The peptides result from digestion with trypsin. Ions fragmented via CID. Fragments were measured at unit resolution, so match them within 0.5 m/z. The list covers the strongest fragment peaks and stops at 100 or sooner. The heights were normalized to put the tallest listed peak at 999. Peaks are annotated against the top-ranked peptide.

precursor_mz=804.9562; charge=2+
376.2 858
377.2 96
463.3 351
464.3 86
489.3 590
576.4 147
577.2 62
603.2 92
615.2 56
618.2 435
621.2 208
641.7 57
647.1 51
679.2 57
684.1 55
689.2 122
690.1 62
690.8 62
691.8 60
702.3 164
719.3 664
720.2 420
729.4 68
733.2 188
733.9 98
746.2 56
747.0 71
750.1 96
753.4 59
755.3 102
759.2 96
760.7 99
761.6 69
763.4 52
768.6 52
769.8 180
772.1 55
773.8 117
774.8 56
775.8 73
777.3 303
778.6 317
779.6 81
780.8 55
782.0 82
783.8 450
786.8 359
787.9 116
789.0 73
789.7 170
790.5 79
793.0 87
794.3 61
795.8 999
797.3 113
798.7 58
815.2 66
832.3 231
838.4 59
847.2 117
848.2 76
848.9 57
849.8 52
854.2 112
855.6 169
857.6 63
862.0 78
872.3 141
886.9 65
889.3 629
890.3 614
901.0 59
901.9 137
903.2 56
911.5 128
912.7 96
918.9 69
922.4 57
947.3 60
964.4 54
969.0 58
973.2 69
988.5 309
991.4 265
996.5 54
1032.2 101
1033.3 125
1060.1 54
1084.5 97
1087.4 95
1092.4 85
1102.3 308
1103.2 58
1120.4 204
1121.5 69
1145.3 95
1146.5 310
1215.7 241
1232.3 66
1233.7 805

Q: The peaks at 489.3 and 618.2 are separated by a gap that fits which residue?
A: The gap amounts to 128.9; the matching residue is glutamate (E) at residue mass 129.0.

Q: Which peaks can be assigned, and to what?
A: 376.2 y1 +K[TMT6plex]; 489.3 y2 +L; 618.2 y3 +E; 719.3 y4 +T; 832.3 y5 +L; 889.3 y6 +G; 988.5 y7 +V; 1087.4 y8 +V; 621.2 b6; 777.3 b8 +VG; 991.4 b10 +LT; 1120.4 b11 +E; 1233.7 b12 +L; 603.2 b6-H2O; 759.2 b8-H2O; 1092.4 a11; 702.3 y4-NH3 or b7-H2O; 795.8 precursor-H2O²⁺; 377.2 y1 iso1; 1121.5 b11 iso1

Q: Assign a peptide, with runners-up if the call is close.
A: SSFAEVVGLTELK[TMT6plex] [99%]

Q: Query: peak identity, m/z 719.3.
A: What appears at m/z 719.3 is y4, namely the last 4 residues (TELK), charge 1+.

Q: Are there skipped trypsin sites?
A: None present.